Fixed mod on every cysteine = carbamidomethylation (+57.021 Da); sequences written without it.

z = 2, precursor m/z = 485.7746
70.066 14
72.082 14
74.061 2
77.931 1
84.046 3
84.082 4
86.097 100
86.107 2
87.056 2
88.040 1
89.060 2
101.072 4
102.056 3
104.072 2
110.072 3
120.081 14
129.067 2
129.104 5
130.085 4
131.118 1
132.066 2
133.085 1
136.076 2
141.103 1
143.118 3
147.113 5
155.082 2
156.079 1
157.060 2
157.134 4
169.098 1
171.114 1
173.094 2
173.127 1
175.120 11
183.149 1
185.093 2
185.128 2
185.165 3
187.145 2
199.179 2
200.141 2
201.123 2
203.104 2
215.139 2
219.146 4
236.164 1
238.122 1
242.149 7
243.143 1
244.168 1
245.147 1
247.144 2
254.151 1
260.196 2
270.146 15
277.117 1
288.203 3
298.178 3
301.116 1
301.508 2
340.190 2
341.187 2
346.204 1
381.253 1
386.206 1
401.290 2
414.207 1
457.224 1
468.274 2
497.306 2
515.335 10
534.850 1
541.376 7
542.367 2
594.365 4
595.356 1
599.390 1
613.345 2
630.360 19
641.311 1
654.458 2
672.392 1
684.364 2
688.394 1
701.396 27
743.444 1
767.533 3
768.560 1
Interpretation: (fo)-GALADNLLR
Match confidence: probable, 85%
Modified residues: formylation on the N-terminus
Elemental formula: C41H71N13O14
Monoisotopic mass: 969.5243 Da
Precursor mass error: +10.6 ppm
Neutral mass: 969.535 Da
Order taken from the database: G1-A2
Ion assignments: 86.10 imm. L/I, 701.40 y6, 630.36 y5, 270.15 b3, 175.12 y1, 515.34 y4, 242.15 a3, 157.13 AL-CO internal, 288.20 y2, 185.13 AL internal, 684.36 y6-NH3, 157.06 b2, 87.06 imm. N, 401.29 y3, 129.07 a2, 341.19 b4, 88.04 imm. D, 301.12 ADN internal

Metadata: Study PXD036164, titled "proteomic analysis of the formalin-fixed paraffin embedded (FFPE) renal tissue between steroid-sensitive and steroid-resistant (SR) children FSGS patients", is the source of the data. Origin (species): Homo sapiens. Experimental condition: material: kidney biopsy, formalin-fixed paraffin-embedded; clinical group: focal segmental glomerulosclerosis (children). The peptides come from proteins digested with trypsin. Fragmentation by HCD; spectra measured on Q Exactive HF.